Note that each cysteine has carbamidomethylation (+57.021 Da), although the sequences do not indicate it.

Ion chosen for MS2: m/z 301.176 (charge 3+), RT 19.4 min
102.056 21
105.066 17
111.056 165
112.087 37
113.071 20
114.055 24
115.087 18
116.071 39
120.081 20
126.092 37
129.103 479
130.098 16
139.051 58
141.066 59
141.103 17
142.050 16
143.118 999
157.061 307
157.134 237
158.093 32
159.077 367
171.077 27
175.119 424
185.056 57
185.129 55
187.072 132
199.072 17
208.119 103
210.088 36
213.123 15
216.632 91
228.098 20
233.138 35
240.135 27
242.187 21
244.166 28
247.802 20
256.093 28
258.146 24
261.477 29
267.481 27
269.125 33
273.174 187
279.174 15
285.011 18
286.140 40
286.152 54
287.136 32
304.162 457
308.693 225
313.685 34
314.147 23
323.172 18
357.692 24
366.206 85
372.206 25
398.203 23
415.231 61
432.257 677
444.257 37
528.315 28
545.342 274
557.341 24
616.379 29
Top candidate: VGEAIREK (0.40); else VGEALREK (0.40); else QDLLKER (0.15)
Fragment ions (top candidate):
102.056: E immonium
112.087: R-NH3 immonium
129.103: a(2)
208.119: y(3)-NH3++
216.632: y(3)++
258.146: a(3)
273.174: y(4)++
286.140: b(3)
308.693: y(5)++
313.685: b(6)++
415.231: y(3)-NH3
432.257: y(3)
528.315: y(4)-NH3
545.342: y(4)
616.379: y(5)

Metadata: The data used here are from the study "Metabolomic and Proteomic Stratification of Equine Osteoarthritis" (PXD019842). Taxonomy: Equus caballus. Experimental condition: material: synovial fluid; extract: native (no depletion). Digestion: trypsin. The peptides were measured on Q Exactive.